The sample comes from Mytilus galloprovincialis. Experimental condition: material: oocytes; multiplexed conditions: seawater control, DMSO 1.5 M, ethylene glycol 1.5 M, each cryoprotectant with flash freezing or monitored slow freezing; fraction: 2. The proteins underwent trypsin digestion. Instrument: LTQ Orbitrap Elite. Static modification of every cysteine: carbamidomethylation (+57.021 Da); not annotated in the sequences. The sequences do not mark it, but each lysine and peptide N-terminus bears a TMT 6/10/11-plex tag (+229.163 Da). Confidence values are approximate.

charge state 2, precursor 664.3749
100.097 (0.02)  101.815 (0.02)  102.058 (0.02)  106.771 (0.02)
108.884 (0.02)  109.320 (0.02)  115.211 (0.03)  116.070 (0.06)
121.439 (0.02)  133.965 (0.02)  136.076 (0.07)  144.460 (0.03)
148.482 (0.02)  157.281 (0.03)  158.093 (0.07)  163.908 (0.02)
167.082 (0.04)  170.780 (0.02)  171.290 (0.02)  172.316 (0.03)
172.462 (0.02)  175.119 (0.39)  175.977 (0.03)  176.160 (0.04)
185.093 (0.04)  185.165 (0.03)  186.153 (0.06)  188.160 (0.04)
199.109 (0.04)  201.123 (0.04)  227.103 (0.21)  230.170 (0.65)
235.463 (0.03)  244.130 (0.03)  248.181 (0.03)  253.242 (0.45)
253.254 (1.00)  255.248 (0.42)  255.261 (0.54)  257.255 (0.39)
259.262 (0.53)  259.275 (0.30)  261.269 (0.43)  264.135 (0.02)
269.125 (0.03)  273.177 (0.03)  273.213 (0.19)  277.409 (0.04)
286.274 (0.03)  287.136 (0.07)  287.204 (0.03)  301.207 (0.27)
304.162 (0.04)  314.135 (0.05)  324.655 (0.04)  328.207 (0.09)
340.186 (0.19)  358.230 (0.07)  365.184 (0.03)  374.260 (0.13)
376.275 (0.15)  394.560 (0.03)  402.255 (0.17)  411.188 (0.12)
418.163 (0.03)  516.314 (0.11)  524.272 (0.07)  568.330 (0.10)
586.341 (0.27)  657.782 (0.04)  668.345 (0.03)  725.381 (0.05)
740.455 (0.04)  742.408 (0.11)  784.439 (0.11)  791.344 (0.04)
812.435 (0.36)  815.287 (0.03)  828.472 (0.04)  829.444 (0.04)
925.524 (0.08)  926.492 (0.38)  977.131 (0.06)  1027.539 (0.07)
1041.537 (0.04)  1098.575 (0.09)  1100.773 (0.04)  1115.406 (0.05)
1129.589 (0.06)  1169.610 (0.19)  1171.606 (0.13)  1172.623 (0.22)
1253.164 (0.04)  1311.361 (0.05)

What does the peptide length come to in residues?
It contains 10 residues.

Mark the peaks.
175.12 y1; 304.16 y2; 516.31 y4; 742.41 y6; 829.44 y7; 926.49 y8; 1027.54 y9; 301.21 b1; 402.26 b2; 586.34 b4; 812.44 b6; 925.52 b7; 158.09 y1-NH3; 287.14 y2-NH3; 725.38 y6-NH3; 568.33 b4-H2O; 273.21 a1; 374.26 a2; 784.44 a6; 314.14 int. SPE; 340.19 int. PEL; 411.19 int. PSPE; 524.27 int. PSPEL; 230.17 cleaved tag

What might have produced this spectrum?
{"ATPSPELVER": "99%"}

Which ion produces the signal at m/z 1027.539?
The ion y9 gives the peak at m/z 1027.539; it corresponds to the last 9 residues (TPSPELVER), charge 1+.